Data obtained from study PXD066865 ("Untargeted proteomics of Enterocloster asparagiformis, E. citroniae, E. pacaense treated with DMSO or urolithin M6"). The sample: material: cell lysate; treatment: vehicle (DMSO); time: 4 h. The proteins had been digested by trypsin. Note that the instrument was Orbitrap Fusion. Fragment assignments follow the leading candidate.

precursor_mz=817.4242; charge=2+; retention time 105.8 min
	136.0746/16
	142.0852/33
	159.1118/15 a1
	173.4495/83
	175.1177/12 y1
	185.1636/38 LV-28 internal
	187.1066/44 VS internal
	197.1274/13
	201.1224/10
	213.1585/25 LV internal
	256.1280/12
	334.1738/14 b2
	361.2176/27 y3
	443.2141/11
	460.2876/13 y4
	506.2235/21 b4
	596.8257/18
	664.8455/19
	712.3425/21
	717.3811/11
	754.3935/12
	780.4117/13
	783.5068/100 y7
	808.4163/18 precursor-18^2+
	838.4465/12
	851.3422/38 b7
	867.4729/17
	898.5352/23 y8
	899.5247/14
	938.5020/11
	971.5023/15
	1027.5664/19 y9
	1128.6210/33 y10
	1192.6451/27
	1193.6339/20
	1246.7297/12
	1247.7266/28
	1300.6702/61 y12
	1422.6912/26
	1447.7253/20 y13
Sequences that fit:
1. K[+58.0055]FGDTEDPLLVSVR (75%)
Neutral mass: 1632.834 Da